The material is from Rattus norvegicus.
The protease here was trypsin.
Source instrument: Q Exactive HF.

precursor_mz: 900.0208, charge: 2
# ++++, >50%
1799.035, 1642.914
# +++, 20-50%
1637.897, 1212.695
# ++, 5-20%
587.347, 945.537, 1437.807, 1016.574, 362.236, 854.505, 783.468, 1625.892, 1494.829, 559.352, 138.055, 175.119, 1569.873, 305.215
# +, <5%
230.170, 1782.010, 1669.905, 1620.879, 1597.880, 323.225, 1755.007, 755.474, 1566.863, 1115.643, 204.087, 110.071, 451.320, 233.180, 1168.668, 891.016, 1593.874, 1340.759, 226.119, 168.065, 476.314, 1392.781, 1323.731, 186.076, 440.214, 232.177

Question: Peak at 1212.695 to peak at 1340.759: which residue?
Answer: Observed 128.064, residue mass 128.059, matched to glutamine (Q).

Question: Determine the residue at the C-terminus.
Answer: Arginine, written R.

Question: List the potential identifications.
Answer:
- (tmtpro)-GPQPVAPTSATVTLR 99%

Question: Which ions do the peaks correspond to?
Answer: y1 175.119 | y9 945.537 | y10 1016.574 | y11 1115.643 | y12 1212.695 | y13 1340.759 | y14 1437.807 | b1 362.236 | b3 587.347 | b5 783.468 | b6 854.505 | y13-NH3 1323.731 | b12-H2O 1392.781 | a3 559.352 | a5 755.474 | precursor-H2O²⁺ 891.016 | precursor 1799.035 | cleaved tag 305.215

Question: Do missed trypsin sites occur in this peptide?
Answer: There are none.